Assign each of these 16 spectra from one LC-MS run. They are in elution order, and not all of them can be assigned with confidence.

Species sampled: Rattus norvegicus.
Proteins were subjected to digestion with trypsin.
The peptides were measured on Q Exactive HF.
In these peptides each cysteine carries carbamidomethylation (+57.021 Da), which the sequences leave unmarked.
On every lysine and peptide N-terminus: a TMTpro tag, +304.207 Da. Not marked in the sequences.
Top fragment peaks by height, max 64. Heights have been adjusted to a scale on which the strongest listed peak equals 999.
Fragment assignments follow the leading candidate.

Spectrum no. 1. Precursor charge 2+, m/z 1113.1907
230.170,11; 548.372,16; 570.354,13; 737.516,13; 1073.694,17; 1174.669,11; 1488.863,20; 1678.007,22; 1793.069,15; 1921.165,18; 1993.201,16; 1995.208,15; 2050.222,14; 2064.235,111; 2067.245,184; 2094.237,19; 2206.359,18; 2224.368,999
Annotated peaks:
548.372: y2
1488.863: y9
737.516: b1
1174.669: b6
1678.007: b8
Match: KAASGEAKPK with a sodium ion in place of a proton (+21.982 Da) (unlocalised) (uncertain)

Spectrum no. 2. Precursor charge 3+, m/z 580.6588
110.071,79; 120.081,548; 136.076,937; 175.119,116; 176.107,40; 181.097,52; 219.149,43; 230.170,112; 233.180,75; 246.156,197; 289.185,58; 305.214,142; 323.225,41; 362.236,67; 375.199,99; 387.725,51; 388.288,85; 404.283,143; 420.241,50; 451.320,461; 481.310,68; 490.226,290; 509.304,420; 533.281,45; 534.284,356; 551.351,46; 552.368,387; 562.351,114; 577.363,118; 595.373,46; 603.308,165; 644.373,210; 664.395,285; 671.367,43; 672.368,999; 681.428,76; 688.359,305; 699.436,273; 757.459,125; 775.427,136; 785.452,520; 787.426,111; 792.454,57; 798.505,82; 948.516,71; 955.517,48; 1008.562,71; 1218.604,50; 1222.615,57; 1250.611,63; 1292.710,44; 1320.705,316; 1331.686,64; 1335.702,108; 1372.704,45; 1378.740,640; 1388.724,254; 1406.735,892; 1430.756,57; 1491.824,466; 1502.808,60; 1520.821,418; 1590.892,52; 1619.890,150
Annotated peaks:
451.320: y1
595.373: y3
664.395: y4
792.454: y5
955.517: y6
1378.740: y9
362.236: b1
509.304: b2
672.368: b3
785.452: b4
948.516: b5
577.363: y3-18
289.185: y3-18^2+
775.427: y5-17
387.725: y5-18^2+
481.310: a2
644.373: a3
757.459: a4
120.081: Imm-F
136.076: Imm-Y
305.214: tag ion
Match: GFYIYQS[Dehydrated]GSK (favoured); alternatively GFYIYQSGS[Dehydrated]K (outside chance)
Positional isomers that this scan does not fully resolve.
Protein match: Trifunctional enzyme subunit alpha, mitochondrial (Hadha, Q64428)

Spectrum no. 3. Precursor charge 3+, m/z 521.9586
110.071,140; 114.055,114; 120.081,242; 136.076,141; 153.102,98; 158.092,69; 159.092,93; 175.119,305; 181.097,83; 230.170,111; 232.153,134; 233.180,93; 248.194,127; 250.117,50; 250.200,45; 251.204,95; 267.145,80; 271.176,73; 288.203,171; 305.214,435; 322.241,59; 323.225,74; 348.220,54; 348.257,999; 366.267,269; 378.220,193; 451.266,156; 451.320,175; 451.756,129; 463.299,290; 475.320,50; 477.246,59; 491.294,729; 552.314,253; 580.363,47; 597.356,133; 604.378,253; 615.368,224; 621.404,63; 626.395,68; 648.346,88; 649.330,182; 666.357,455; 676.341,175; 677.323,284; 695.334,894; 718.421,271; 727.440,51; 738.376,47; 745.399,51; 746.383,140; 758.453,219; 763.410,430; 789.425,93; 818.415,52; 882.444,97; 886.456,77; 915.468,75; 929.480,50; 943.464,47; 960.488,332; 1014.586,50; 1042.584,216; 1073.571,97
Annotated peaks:
175.119: y1
288.203: y2
451.266: y3
552.314: y4
666.357: y5
763.410: y6
960.488: y8
1073.571: y9
491.294: b1
604.378: b2
718.421: b3
158.092: y1-17
271.176: y2-17
648.346: y5-18
649.330: y5-17
745.399: y6-18
746.383: y6-17
943.464: y8-17
463.299: a1
153.102: int. T[Dehydrated]P-28
181.097: int. T[Dehydrated]P
136.076: Imm-Y
159.092: Imm-W
305.214: tag ion
Match: WLNT[Dehydrated]PNTYLR (probable)
Mods: dehydration on T4
Monoisotopic mass: 1562.8530 Da
Precursor mass error: +0.6 ppm
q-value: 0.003
Protein match: Beta-adducin (Add2, Q05764)

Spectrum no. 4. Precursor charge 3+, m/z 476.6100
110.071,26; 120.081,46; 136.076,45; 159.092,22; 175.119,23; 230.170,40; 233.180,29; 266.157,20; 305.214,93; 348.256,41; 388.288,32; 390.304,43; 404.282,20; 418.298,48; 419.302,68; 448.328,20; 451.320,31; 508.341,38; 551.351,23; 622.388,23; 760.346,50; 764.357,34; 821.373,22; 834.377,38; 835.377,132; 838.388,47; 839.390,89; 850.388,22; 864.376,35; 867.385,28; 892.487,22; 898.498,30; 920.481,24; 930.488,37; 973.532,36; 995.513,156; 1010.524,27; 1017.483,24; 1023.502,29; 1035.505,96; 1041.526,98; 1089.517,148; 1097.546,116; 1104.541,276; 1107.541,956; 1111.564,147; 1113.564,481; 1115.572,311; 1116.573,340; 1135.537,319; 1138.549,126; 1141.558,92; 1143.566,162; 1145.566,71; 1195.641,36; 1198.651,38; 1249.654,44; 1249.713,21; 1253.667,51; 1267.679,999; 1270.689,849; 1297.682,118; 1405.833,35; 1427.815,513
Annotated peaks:
451.320: y1
508.341: y2
1010.524: y6
418.298: b1
622.388: b3
920.481: b5
390.304: a1
892.487: a5
1427.815: p
120.081: Imm-F
305.214: tag ion
Match: LGFFEGK, carrying a sodium ion in place of a proton (+21.982 Da) at an undetermined site (outside chance)

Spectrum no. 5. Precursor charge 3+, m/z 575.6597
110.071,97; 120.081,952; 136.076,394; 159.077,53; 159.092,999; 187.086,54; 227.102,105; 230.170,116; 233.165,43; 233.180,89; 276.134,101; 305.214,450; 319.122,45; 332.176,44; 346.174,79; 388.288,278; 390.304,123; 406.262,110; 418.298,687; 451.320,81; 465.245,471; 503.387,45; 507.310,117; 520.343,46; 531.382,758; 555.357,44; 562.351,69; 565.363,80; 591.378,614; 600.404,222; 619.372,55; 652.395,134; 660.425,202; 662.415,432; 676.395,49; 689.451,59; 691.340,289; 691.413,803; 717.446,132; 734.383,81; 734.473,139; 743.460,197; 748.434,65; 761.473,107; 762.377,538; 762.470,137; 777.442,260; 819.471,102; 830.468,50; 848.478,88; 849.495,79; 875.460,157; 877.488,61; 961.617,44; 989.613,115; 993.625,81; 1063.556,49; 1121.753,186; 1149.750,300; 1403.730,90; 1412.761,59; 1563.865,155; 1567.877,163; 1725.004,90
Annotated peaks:
451.320: y1
591.378: y3
662.415: y4
777.442: y5
848.478: y6
418.298: b1
531.382: b2
691.413: b3
877.488: b4
1063.556: b6
830.468: y6-18
390.304: a1
503.387: a2
849.495: a4
159.092: Imm-W
305.214: tag ion
Match: LLCWADAGT[Dehydrated]K (probable)
Mods: dehydration on T9
Monoisotopic mass: 1723.9577 Da
Precursor mass error: -0.2 ppm
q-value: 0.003
Protein match: Nidogen-2 (Nid2, B5DFC9)

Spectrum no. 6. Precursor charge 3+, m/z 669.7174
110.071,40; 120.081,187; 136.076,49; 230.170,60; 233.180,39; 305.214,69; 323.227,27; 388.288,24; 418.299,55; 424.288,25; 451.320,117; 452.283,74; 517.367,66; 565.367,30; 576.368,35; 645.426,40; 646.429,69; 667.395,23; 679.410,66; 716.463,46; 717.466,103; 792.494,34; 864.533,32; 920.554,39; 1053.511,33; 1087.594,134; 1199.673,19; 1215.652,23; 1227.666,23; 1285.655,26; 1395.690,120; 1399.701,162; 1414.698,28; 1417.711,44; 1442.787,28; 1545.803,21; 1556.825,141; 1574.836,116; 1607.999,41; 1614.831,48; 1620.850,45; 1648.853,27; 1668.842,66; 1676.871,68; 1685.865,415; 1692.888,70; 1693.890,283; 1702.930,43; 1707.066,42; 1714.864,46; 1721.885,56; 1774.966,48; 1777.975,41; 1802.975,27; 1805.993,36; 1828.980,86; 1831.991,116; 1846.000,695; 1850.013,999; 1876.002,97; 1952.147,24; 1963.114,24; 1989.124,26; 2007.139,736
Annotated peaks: no assignments
Match: none found

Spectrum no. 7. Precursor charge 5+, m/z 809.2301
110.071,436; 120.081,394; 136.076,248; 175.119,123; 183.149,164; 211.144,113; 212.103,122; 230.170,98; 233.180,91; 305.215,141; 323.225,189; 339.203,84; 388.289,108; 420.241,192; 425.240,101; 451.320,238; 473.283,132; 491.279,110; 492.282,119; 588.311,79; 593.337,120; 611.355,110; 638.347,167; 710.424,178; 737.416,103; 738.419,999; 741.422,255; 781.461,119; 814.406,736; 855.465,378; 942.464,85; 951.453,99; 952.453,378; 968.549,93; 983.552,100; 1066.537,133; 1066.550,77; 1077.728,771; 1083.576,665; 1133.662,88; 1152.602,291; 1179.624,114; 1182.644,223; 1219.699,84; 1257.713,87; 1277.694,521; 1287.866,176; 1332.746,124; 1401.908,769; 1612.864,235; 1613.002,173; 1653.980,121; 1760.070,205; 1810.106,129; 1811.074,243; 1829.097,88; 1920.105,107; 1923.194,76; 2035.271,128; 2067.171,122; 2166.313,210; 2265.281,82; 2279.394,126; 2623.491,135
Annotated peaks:
175.119: y1
473.283: y4
588.311: y5
814.406: y7
942.464: y8
1152.602: y10
1077.728: b4
1287.866: b6
1401.908: b7
1613.002: b9
1760.070: b10
1920.105: b11
2067.171: b12
339.203: int. PLQ
120.081: Imm-F
136.076: Imm-Y
305.215: tag ion
Match: QIVKPLNPNFCFLQCTSAYPLQPEDANLR (probable)
Mods: only the fixed ones
Monoisotopic mass: 4041.1102 Da
Precursor mass error: +1.0 ppm
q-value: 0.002

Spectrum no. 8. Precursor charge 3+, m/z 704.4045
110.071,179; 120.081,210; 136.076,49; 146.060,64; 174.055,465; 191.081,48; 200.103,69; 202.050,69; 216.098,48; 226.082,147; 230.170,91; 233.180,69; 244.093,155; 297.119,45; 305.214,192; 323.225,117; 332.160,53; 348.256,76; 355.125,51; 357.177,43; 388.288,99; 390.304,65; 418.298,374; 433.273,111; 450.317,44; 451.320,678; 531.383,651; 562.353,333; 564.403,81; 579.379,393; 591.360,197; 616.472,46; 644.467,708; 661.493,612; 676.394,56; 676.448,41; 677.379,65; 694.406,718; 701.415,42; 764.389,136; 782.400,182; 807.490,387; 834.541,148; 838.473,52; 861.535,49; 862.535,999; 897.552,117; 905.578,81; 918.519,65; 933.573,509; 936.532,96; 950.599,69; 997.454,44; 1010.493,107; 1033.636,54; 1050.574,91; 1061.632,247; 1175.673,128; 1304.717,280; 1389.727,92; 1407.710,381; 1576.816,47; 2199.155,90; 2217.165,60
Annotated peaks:
451.320: y1
579.379: y2
694.406: y3
807.490: y4
936.532: y5
1050.574: y6
418.298: b1
531.383: b2
644.467: b3
862.535: b4
933.573: b5
1061.632: b6
1175.673: b7
1304.717: b8
562.353: y2-17
676.394: y3-18
677.379: y3-17
918.519: y5-18
782.400: y10-17^2+
390.304: a1
616.472: a3
834.541: a4
905.578: a5
1033.636: a6
200.103: int. AQ
216.098: int. NE-28
226.082: int. NE-18
244.093: int. NE
332.160: int. LW[Dioxidation]
357.177: int. NEL
305.214: tag ion
Match: LLLW[Dioxidation]AQNELDQK (probable)
Mods: dioxidation on W4
Monoisotopic mass: 2110.1919 Da
Precursor mass error: -0.1 ppm
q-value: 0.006
Protein match: BWK-1 (Gid8, A0A8I6AEK9)

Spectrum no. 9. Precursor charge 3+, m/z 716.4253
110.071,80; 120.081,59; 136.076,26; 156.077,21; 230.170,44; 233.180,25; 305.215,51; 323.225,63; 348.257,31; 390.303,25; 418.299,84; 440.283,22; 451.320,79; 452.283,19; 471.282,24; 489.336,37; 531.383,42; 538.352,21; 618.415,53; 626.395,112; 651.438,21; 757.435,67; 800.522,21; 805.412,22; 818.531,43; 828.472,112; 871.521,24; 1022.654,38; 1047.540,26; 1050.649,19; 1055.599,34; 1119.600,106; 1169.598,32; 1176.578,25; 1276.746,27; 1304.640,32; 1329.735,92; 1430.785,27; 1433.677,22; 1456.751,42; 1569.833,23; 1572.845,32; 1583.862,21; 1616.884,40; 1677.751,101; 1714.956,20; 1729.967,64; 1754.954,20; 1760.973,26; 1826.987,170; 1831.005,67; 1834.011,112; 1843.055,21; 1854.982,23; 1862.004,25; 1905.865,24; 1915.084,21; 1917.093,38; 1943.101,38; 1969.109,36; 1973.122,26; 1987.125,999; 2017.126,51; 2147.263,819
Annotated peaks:
451.320: y1
651.438: y3
871.521: y5
1119.600: y7
1329.735: y9
1430.785: y10
1616.884: y12
1729.967: y13
418.299: b1
531.383: b2
618.415: b3
818.531: b5
1276.746: b9
1583.862: b12
800.522: b5-18
390.303: a1
2147.263: p
136.076: Imm-Y
305.215: tag ion
Match: LLSVTPIPEGYSIK plus a sodium ion in place of a proton (+21.982 Da), site not determined (probable)
Protein match: Adipose-secreted signaling protein (Adissp, Q4KM45)

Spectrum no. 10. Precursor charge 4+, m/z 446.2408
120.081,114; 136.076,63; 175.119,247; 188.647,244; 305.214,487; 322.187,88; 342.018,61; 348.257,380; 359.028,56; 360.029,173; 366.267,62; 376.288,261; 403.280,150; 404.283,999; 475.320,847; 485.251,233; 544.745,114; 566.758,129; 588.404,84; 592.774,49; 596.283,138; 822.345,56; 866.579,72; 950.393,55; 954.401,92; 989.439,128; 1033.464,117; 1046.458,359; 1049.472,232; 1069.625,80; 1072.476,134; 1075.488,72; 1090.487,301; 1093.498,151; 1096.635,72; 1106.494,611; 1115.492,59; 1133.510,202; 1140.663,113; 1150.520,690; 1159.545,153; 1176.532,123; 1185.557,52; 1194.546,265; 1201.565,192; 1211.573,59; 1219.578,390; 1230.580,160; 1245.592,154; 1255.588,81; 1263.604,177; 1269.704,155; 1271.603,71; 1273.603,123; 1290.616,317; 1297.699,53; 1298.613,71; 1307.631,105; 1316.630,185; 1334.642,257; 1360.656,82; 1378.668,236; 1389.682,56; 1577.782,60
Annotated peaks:
175.119: y1
322.187: y2
485.251: y3
822.345: y6
1093.498: y9
1194.546: y10
1307.631: y11
1378.668: y12
404.283: b1
475.320: b2
588.404: b3
1297.699: b10
1075.488: y9-18
1176.532: y10-18
1290.616: y11-17
1360.656: y12-18
376.288: a1
1269.704: a10
120.081: Imm-F
136.076: Imm-Y
305.214: tag ion
Match: VALTGLTVAEYFR and a calcium ion in place of two protons (+37.947 Da), position not fixed by the fragments (probable)

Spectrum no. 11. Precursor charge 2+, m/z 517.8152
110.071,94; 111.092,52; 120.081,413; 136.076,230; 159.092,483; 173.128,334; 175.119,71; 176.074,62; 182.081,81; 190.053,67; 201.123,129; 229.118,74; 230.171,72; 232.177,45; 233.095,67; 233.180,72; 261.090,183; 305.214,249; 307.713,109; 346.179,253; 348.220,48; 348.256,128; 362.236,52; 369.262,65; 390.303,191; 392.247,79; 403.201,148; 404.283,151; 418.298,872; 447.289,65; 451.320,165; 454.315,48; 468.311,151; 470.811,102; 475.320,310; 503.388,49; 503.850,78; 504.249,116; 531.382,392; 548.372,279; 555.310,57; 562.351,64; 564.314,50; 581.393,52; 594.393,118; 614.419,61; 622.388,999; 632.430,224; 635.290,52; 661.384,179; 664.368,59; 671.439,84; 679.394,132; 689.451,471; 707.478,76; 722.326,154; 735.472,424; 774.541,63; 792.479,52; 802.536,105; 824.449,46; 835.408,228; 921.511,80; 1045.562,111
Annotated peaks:
233.095: y2
346.179: y3
403.201: y4
504.249: y5
418.298: b1
531.382: b2
632.430: b3
689.451: b4
802.536: b5
614.419: b3-18
671.439: b4-18
390.303: a1
503.388: a2
774.541: a5
305.214: tag ion
Match: LITGLT[Dehydrated]M (favoured); alternatively LLTGLT[Dehydrated]M (outside chance)
These differ only by I and L, which have the same mass.

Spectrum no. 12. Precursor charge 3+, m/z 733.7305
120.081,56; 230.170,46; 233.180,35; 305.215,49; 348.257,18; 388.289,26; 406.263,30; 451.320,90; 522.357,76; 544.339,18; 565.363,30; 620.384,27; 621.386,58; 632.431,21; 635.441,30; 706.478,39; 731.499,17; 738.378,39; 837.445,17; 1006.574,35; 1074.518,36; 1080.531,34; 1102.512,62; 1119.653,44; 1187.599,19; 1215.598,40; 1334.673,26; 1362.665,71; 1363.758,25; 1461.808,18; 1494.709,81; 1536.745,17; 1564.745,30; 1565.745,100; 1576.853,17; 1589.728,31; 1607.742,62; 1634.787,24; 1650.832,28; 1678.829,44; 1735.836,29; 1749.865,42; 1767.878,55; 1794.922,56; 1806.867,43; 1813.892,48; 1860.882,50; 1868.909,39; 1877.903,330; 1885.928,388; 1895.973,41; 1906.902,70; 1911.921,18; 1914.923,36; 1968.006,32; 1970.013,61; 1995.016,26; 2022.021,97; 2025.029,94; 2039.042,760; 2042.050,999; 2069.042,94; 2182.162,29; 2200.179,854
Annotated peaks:
451.320: y1
522.357: y2
635.441: y3
706.478: y4
1461.808: y10
406.263: b1
738.378: b4
837.445: b5
1102.512: b7
1215.598: b8
1362.665: b9
1564.745: b11
1074.518: a7
1187.599: a8
1334.673: a9
1536.745: a11
120.081: Imm-F
305.215: tag ion
Match: TSMNVNEIFMAIAK and a sodium ion in place of a proton (+21.982 Da), position not fixed by the fragments (uncertain)

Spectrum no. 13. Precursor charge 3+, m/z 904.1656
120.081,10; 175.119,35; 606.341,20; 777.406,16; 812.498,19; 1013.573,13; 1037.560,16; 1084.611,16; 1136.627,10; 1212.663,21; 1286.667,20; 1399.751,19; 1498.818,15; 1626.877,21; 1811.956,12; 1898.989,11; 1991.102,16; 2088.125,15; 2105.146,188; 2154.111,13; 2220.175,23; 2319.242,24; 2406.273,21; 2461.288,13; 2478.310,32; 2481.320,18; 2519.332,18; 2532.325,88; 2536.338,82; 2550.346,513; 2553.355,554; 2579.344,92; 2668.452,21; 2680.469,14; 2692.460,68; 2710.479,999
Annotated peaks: no assignments
Match: unassigned

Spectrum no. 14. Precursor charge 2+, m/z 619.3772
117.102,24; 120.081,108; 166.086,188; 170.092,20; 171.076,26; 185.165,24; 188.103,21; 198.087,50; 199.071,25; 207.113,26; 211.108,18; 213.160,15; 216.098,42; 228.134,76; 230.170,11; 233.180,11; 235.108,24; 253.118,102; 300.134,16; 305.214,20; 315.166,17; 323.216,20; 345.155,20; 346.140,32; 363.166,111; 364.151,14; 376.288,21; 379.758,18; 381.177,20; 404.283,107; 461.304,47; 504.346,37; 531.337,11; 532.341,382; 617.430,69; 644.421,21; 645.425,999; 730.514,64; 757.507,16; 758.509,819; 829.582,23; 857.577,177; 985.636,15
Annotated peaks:
166.086: y1
253.118: y2
381.177: y3
404.283: b1
461.304: b2
532.341: b3
645.425: b4
758.509: b5
857.577: b6
985.636: b7
235.108: y2-18
363.166: y3-18
364.151: y3-17
376.288: a1
504.346: a3
617.430: a4
730.514: a5
829.582: a6
185.165: int. LV-28
188.103: int. QS-28
198.087: int. QS-18
213.160: int. LV
216.098: int. QS
228.134: int. VQ
315.166: int. VQS
120.081: Imm-F
305.214: tag ion
Match: VGALLVQSF (secure)
Mods: only the fixed ones
Monoisotopic mass: 1236.7403 Da
Precursor mass error: -0.3 ppm
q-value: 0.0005

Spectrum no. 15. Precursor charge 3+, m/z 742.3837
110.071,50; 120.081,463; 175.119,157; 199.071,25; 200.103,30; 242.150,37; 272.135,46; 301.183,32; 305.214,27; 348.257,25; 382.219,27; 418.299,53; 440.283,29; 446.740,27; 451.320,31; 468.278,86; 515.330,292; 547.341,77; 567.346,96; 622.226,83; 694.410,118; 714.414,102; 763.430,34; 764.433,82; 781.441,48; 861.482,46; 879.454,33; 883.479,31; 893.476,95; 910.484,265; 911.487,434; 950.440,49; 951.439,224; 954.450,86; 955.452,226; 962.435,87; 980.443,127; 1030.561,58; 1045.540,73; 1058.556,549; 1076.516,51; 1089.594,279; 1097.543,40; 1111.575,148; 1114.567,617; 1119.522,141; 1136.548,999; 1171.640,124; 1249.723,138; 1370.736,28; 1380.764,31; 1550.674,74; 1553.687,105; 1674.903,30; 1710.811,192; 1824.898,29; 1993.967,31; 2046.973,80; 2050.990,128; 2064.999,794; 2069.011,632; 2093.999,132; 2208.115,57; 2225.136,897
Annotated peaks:
175.119: y1
515.330: y4
1114.567: y9
468.278: b1
567.346: b2
714.414: b3
861.482: b4
1111.575: b6
1710.811: b11
272.135: y2-17
1097.543: y9-17
440.283: a1
2225.136: p
120.081: Imm-F
305.214: tag ion
Match: YVFFLDPCNLDLINR with a sodium ion in place of a proton (+21.982 Da); the site is not settled (probable)
Protein match: Choline transporter-like protein 1 (Slc44a1, Q8VII6)

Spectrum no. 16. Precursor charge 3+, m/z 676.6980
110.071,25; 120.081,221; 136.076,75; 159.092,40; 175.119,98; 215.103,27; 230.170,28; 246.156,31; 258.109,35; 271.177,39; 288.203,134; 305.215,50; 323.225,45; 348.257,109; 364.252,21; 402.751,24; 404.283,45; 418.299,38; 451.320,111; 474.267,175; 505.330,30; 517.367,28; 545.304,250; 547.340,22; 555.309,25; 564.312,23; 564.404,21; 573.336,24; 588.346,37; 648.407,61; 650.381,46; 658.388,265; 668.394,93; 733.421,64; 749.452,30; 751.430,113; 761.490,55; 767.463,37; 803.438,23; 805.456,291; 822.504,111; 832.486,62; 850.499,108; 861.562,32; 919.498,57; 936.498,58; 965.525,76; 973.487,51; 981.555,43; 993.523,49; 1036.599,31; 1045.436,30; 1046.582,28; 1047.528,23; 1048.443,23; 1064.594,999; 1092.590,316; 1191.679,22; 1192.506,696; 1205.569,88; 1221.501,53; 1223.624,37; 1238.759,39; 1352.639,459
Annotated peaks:
175.119: y1
288.203: y2
474.267: y4
545.304: y5
658.388: y6
805.456: y7
936.498: y8
1047.528: y9
404.283: b1
668.394: b3
767.463: b4
981.555: b6
1092.590: b7
1223.624: b8
271.177: y2-17
650.381: b3-18
749.452: b4-18
1064.594: a7
258.109: int. AGE
120.081: Imm-F
136.076: Imm-Y
305.215: tag ion
Match: VYTVVDE[Dehydrated]MFLAGEIR (probable)
Mods: dehydration on E7
Monoisotopic mass: 2027.0722 Da
Precursor mass error: -0.0 ppm
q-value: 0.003
Protein match: AP-2 complex subunit sigma (Ap2s1, P62744)